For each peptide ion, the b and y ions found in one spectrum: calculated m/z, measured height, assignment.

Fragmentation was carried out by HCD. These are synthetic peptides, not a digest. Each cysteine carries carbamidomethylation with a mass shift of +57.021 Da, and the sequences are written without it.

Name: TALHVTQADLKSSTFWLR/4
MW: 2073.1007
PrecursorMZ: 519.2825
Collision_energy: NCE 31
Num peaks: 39
173.092 26 b2
175.119 39 y1
237.645 2 y3 2+
261.655 1 b5 2+
288.203 49 y2
311.179 5 y4 2+
312.179 3 b6 2+
376.208 2 b7 2+
405.219 2 y6 2+
411.727 2 b8 2+
423.235 23 b4
469.241 3 b9 2+
474.282 100 y3
512.782 17 y8 2+
522.303 25 b5
534.282 2 b15 3+
551.298 2 y14 3+
569.324 23 y9 2+
596.985 22 y15 3+
621.351 33 y4
623.351 18 b6
626.838 13 y10 2+
633.346 3 b12 2+
634.679 9 y16 3+
658.358 11 y17 3+
662.356 21 y11 2+
722.398 14 y5
726.386 5 y12 2+
727.386 7 b14 2+
751.410 12 b7
776.910 22 y13 2+
809.430 26 y6
822.447 6 b8
826.444 17 y14 2+
896.462 71 y7
937.474 10 b9
1024.557 13 y8
1050.558 14 b10
1137.641 2 y9

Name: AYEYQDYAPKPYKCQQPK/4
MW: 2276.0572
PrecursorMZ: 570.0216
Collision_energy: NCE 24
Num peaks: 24
147.113 1 y1
235.108 55 b2
244.166 3 y2
364.150 12 b3
425.229 3 y10 3+
448.908 3 y11 3+
503.262 10 y12 3+
524.766 8 y8 2+
527.214 1 b4
541.605 8 y13 3+
584.291 21 y14 3+
588.813 1 y9 2+
637.340 29 y10 2+
638.645 84 y15 3+
660.313 4 y5
672.858 27 y11 2+
681.660 100 y16 3+
736.014 18 y17 3+
754.390 18 y12 2+
770.299 4 b6
811.903 45 y13 2+
875.933 22 y14 2+
957.464 4 y15 2+
1048.524 3 y8

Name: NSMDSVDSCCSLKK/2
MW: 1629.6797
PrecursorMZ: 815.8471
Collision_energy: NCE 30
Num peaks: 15
147.113 17 y1
202.082 62 b2
333.123 16 b3
448.150 35 b4
535.182 11 b5
592.276 11 y10 2+
649.789 15 y11 2+
715.310 44 y12 2+
758.826 47 y13 2+
882.417 59 y7
997.444 100 y8
1096.513 37 y9
1183.545 65 y10
1298.572 82 y11
1429.612 17 y12

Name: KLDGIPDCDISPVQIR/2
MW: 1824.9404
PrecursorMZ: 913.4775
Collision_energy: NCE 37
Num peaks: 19
175.119 10 y1
242.186 4 b2
288.203 3 y2
357.213 10 b3
414.235 3 b4
416.262 2 y3
527.319 11 b5
612.383 9 y5
650.322 2 y11 2+
699.415 13 y6
812.499 29 y7
927.526 4 y8
1087.556 26 y9
1202.583 6 y10
1214.572 3 b11
1299.636 100 y11
1469.742 8 y13
1584.769 5 y14
1697.853 2 y15

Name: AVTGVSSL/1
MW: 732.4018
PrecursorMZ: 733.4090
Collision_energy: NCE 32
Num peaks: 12
132.102 4 y1
171.113 23 b2
219.134 14 y2
272.160 13 b3
306.166 23 y3
329.182 100 b4
405.234 4 y4
428.250 30 b5
462.256 3 y5
515.282 9 b6
563.304 14 y6
602.314 3 b7

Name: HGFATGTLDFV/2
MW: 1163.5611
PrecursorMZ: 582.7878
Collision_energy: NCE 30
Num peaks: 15
118.086 11 y1
195.088 4 b2
265.155 37 y2
336.659 5 b7 2+
342.156 7 b3
380.182 2 y3
393.201 2 b8 2+
413.193 14 b4
450.714 3 b9 2+
514.241 9 b5
571.262 9 b6
672.310 28 b7
785.394 10 b8
900.421 100 b9
1047.489 12 b10

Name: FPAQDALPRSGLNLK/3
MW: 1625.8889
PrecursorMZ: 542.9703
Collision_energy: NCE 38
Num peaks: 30
147.113 68 y1
245.128 33 b2
260.197 30 y2
316.166 7 b3
374.240 12 y3
442.769 22 y8 2+
444.224 3 b4
487.324 2 y4
499.311 9 y9 2+
534.830 47 y10 2+
544.345 3 y5
559.251 4 b5
570.793 3 b11 2+
592.343 36 y11 2+
627.336 4 b12 2+
630.288 1 b6
631.377 6 y6
656.373 56 y12 2+
684.357 6 b13 2+
691.891 100 y13 2+
740.418 18 y14 2+
787.478 4 y7
884.531 76 y8
997.615 15 y9
1068.652 19 y10
1183.679 31 y11
1253.664 1 b12
1311.738 4 y12
1367.707 1 b13
1382.775 4 y13

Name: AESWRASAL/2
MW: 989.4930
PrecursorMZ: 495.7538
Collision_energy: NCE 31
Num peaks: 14
132.102 22 y1
201.087 44 b2
203.139 13 y2
288.119 4 b3
290.171 1 y3
395.714 3 y7 2+
517.309 10 y5
630.299 5 b5
701.337 4 b6
703.389 16 y6
788.369 11 b7
790.421 100 y7
859.406 16 b8
919.463 5 y8